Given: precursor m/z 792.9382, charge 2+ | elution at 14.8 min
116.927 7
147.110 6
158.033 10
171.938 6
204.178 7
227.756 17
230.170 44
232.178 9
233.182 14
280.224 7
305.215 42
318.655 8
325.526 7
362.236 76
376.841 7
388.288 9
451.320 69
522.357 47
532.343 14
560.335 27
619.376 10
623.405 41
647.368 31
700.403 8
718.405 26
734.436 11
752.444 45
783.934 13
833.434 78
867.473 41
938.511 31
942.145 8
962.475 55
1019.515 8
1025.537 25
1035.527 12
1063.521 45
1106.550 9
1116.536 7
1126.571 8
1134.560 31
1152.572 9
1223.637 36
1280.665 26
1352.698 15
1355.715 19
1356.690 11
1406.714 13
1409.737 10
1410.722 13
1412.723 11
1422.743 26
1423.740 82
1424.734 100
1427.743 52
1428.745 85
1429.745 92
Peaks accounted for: 451.320 (y1) | 522.357 (y2) | 623.405 (y3) | 752.444 (y4) | 867.473 (y5) | 938.511 (y6) | 1025.537 (y7) | 1223.637 (y9) | 362.236 (b1) | 560.335 (b3) | 647.368 (b4) | 718.405 (b5) | 833.434 (b6) | 962.475 (b7) | 1063.521 (b8) | 1134.560 (b9) | 734.436 (y4-H2O) | 700.403 (b5-H2O) | 1116.536 (b9-H2O) | 532.343 (a3) | 619.376 (a4) | 1035.527 (a8) | 783.934 (precursor-H2O^2) | 305.215 (tag ion)
Rank 1: (+304.21)-GPTSADETAK(+304.21) - 0.99
PTMs: a TMTpro tag on the N-terminus and a TMTpro tag on K10 | Precursor mass error: -2.1 ppm | Backbone bonds with an ion: 8 of 9 | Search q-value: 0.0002 | Source protein: tRNA (guanine(27)-N(2))-dimethyltransferase (TRMT1L, Q7Z2T5) | Location: 471-480 | Precursor neutral mass: 1583.862 Da

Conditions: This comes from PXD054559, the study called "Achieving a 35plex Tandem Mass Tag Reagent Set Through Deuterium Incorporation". The biological source of the sample is Homo sapiens. Protein digestion was performed with trypsin. Method used for fragmentation: HCD.